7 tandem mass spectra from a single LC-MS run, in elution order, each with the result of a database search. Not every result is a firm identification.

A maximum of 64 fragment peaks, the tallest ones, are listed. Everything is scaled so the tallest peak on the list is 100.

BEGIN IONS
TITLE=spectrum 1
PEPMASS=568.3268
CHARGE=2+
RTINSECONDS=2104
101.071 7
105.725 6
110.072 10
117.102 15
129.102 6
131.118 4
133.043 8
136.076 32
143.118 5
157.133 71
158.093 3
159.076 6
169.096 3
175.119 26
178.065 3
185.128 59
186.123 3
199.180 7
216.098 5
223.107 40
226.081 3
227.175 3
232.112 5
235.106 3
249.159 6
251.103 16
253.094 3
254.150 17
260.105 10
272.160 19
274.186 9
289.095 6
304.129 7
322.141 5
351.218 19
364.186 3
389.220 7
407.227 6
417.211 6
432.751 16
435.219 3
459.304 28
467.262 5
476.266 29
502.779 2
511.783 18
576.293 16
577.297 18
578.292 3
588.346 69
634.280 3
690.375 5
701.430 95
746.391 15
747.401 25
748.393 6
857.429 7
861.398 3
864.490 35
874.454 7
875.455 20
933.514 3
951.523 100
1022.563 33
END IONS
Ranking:
  LASYLEK[+57.0215]VR | 0.75
  something else | 0.25
Fragment matches:
mz,ion
136.076,immonium Y
157.133,a2
158.093,y1-17
159.076,int AS
175.119,y1
185.128,b2
223.107,int SY-28
251.103,int SY
254.150,b3-18
272.160,b3
274.186,y2
304.129,int ASY-18
322.141,int ASY
351.218,y5^2
364.186,int SYL
407.227,a4
417.211,b4-18
432.751,y6^2
435.219,b4
459.304,y3
467.262,y7-18^2
476.266,y7^2
502.779,y8-18^2
511.783,y8^2
588.346,y4
701.430,y5
864.490,y6
933.514,y7-18
951.523,y7
1022.563,y8

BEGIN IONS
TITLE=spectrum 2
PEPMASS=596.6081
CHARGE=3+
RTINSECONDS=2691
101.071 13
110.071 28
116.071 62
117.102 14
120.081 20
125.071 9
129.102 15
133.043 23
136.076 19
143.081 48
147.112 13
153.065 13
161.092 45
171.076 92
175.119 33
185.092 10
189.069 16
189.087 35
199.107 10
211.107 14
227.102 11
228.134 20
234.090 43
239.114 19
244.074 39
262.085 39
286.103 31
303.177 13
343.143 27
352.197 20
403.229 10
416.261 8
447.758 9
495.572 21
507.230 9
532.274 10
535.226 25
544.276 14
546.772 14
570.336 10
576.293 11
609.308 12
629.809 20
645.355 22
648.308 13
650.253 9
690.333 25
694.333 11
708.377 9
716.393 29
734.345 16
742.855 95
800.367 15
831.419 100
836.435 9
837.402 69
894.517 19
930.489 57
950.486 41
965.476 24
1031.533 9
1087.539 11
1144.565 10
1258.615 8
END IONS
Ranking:
  STDPENGHIFNC[+57.0215]IQR | 0.99
Order not shown by the fragments: S1-T2
Fragment matches:
mz,ion
101.071,immonium Q
110.071,immonium H
120.081,immonium F
133.043,immonium C(cam)
161.092,a2
171.076,b2-18
175.119,y1
189.087,b2
199.107,int PE-28
227.102,int PE
286.103,b3-18
303.177,y2
416.261,y3
495.572,y12^3
535.226,int PENGH
544.276,y8^2
576.293,y4
629.809,y10^2
648.308,int PENGHI
690.333,y5
694.333,y11^2
734.345,y12-17^2
742.855,y12^2
800.367,y13^2
837.402,y6
950.486,y7
1087.539,y8
1144.565,y9
1258.615,y10

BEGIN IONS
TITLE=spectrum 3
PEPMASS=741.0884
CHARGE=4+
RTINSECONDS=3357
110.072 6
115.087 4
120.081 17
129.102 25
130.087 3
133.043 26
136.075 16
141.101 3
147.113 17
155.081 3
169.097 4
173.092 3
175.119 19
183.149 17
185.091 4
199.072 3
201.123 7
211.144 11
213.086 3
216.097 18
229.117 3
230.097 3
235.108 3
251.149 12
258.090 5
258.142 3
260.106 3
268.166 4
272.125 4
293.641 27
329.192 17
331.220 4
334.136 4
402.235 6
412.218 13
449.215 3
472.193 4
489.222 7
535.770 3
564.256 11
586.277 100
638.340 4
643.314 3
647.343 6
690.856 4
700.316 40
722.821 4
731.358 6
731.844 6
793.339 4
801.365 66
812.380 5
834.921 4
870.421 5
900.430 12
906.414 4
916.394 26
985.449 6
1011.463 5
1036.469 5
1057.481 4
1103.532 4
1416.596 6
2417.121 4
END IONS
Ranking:
  LPSNPC[+57.0215]ATTNAC[+57.0215]EKPIGSC[+57.0215]VTNPC[+57.0215]GPR via the M+3 peak | 0.85
  something else | 0.15
Order not shown by the fragments: L1-P2, S3-N4, P5-E13, K14-G17, S18-C19, G25-P26
Fragment matches:
mz,ion
133.043,immonium C(cam)
155.081,int GP
173.092,int AT
175.119,y1
183.149,a2
185.091,int PS
201.123,int VT
211.144,b2
216.097,int TN
230.097,int PC[+57.0215]-28
258.090,int PC[+57.0215]
258.142,int EK
260.106,int C[+57.0215]V
268.166,int PIG
293.641,y5^2
329.192,y3
412.218,b4
472.193,y4-17
489.222,y4
586.277,y5
700.316,y6
801.365,y7
900.430,y8
906.414,b17^2
1416.596,b13

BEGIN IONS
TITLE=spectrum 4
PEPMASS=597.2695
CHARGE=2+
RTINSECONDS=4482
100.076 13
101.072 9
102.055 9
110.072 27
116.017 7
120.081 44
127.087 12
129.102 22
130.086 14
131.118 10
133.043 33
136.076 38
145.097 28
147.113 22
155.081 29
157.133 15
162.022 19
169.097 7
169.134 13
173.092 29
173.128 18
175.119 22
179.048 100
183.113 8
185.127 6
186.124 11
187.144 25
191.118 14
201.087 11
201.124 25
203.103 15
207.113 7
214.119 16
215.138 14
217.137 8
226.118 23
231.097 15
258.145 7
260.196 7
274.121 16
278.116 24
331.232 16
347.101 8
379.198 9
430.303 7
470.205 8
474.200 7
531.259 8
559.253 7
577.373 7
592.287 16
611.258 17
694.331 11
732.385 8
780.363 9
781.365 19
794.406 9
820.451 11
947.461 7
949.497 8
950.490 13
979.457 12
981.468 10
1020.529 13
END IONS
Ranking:
  LC[+57.0215]EGVGSVNVC[+57.0215] | 0.75
  something else | 0.25
Fragment matches:
mz,ion
102.055,immonium E
133.043,immonium C(cam)
179.048,y1
274.121,b2
278.116,y2
474.200,y4-17
531.259,a5
559.253,b5

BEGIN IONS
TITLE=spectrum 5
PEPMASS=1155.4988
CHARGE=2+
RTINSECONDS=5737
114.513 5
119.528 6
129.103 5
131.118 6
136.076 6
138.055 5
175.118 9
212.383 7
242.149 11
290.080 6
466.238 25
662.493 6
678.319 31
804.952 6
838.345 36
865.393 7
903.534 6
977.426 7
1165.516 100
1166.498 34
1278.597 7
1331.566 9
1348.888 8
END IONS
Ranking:
  IQEQC[+57.0215]EQDIPMVC[+57.0215]PDYQR via the M+1 peak | 0.60
  IQEQ[+0.9840]C[+57.0215]EQDIPMVC[+57.0215]PDYQR | 0.15
  IQEQC[+57.0215]EQ[+0.9840]DIPMVC[+57.0215]PDYQR | 0.15
The 1 Da shift has two readings: isotope or deamidation.
Fragment matches (best match):
mz,ion
136.076,immonium Y
175.118,y1
242.149,b2
290.080,int C[+57.0215]E
466.238,y3
678.319,y5
838.345,y6
1165.516,y9
1278.597,y10

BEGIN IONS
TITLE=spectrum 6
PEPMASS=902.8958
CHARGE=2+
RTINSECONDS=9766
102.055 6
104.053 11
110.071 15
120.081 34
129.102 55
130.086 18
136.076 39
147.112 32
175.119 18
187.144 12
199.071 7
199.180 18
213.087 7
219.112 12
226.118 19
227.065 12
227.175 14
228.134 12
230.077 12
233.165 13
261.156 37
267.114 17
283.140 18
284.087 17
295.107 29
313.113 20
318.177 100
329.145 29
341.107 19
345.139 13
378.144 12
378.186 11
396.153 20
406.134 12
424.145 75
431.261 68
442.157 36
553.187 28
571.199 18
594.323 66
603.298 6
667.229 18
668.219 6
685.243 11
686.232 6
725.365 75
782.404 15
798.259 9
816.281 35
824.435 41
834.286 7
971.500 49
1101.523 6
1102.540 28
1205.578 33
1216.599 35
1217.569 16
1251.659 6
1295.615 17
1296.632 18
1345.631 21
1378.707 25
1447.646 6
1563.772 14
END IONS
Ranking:
  EN[+0.9840]GGTENMFVMYLGNK | 0.98
Order not shown by the fragments: E1-T5, E6-N7
Fragment matches:
mz,ion
102.055,a1
104.053,immonium M
120.081,immonium F
129.102,y1-18
130.086,y1-17
136.076,immonium Y
147.112,y1
227.065,b2-18
230.077,int N[+0.9840]GG
261.156,y2
284.087,b3-18
318.177,y3
341.107,b4-18
345.139,int TEN
378.186,int MFV
431.261,y4
442.157,b5-18
571.199,b6-18
594.323,y5
685.243,b7-18
686.232,b7-17
725.365,y6
816.281,b8-18
824.435,y7
834.286,b8
971.500,y8
1102.540,y9
1345.631,y11

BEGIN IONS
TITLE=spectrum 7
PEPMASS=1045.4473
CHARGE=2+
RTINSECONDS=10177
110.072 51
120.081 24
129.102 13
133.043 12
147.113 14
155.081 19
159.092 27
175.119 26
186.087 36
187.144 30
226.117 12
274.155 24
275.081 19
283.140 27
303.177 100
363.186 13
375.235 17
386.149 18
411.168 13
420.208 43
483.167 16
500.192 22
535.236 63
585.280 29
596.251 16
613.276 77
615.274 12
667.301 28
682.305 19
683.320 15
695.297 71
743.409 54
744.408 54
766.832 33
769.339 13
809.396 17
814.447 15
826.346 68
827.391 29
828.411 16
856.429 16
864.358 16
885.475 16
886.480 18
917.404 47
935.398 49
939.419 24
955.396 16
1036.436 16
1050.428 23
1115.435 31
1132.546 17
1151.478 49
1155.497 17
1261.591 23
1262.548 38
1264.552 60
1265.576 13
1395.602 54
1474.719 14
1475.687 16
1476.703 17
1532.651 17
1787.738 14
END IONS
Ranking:
  C[+39.9949]LPGFHMLTDAGC[+57.0215]TQDQR | 0.75
  something else | 0.25
Fragment matches:
mz,ion
110.072,immonium H
120.081,immonium F
133.043,immonium C(cam)
155.081,int PG
175.119,y1
303.177,y2
411.168,b4
667.301,a6
695.297,b6
766.832,y13^2
826.346,b7
864.358,y7
917.404,y16^2
935.398,y8
939.419,b8
1036.436,precursor-18^2
1050.428,y9
1151.478,y10
1155.497,b10
1264.552,y11
1395.602,y12
1532.651,y13
1787.738,b16

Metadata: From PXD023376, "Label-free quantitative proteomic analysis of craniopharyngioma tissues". The sample was obtained from Homo sapiens. Sample conditions: material: tumor tissue; clinical group: adamantinomatous craniopharyngioma. Proteins were digested with trypsin. Acquired on Q Exactive Plus with HCD.